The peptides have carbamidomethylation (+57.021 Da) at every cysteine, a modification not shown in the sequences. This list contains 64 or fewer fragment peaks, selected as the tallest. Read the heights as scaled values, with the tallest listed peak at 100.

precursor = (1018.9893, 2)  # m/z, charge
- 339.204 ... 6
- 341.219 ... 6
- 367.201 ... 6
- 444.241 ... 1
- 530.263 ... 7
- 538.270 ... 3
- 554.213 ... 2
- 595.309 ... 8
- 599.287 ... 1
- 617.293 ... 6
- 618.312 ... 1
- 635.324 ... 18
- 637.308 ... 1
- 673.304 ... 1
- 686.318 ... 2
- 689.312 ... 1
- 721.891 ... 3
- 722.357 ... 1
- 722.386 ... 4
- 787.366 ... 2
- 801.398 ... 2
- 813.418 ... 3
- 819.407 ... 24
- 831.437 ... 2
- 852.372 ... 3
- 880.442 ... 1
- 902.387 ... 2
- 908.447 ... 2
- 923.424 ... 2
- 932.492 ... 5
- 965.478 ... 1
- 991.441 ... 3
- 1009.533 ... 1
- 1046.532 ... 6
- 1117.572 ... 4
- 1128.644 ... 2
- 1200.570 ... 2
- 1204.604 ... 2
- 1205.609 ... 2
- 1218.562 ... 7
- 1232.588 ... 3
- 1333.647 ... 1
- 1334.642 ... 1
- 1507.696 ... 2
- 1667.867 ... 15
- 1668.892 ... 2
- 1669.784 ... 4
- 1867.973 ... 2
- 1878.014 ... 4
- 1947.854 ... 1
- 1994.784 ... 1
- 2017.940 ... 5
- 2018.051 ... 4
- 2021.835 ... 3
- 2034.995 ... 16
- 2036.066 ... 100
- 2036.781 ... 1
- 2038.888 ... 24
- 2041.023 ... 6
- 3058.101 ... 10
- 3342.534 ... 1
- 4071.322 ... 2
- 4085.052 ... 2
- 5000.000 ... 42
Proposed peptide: [Gln->pyro-Glu]-QAAIYSATDSNLPSPPYMK (prob. 99%)
PTMs: cyclisation to pyroglutamate on the N-terminus
Elemental formula: C91H137N21O30S
Theoretical neutral mass: 2035.9561 Da
Precursor error: +3.9 ppm
Explained intensity: 24%
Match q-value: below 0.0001
Neutral mass: 2035.964 Da
Residues whose order the peaks leave open: Q1-I4, A7-S10, P16-K19
Explained peaks:
- 339.204 ... 6 = a(4)
- 341.219 ... 6 = none
- 367.201 ... 6 = b(4)
- 444.241 ... 1 = none
- 530.263 ... 7 = b(5)
- 538.270 ... 3 = y(4)
- 554.213 ... 2 = none
- 595.309 ... 8 = none
- 599.287 ... 1 = b(6)-H2O
- 617.293 ... 6 = b(6)
- 618.312 ... 1 = none
- 635.324 ... 18 = y(5)
- 637.308 ... 1 = none
- 673.304 ... 1 = int. PSPPYM
- 686.318 ... 2 = none
- 689.312 ... 1 = none
- 721.891 ... 3 = none
- 722.357 ... 1 = y(6)
- 722.386 ... 4 = none
- 787.366 ... 2 = none
- 801.398 ... 2 = y(7)-H2O
- 813.418 ... 3 = none
- 819.407 ... 24 = y(7)
- 831.437 ... 2 = none
- 852.372 ... 3 = none
- 880.442 ... 1 = none
- 902.387 ... 2 = none
- 908.447 ... 2 = none
- 923.424 ... 2 = none
- 932.492 ... 5 = y(8)
- 965.478 ... 1 = none
- 991.441 ... 3 = b(10)
- 1009.533 ... 1 = none
- 1046.532 ... 6 = y(9)
- 1117.572 ... 4 = none
- 1128.644 ... 2 = none
- 1200.570 ... 2 = b(12)-H2O
- 1204.604 ... 2 = none
- 1205.609 ... 2 = none
- 1218.562 ... 7 = b(12)
- 1232.588 ... 3 = none
- 1333.647 ... 1 = none
- 1334.642 ... 1 = none
- 1507.696 ... 2 = y(14)
- 1667.867 ... 15 = none
- 1668.892 ... 2 = none
- 1669.784 ... 4 = none
- 1867.973 ... 2 = none
- 1878.014 ... 4 = none
- 1947.854 ... 1 = none
- 1994.784 ... 1 = none
- 2017.940 ... 5 = none
- 2018.051 ... 4 = none
- 2021.835 ... 3 = none
- 2034.995 ... 16 = none
- 2036.066 ... 100 = none
- 2036.781 ... 1 = none
- 2038.888 ... 24 = none
- 2041.023 ... 6 = none
- 3058.101 ... 10 = none
- 3342.534 ... 1 = none
- 4071.322 ... 2 = none
- 4085.052 ... 2 = none
- 5000.000 ... 42 = none

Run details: The material is from Adineta vaga. Recorded for this sample: material: whole animal soluble protein extract. The proteins were cleaved with trypsin. Spectrometer: timsTOF Pro.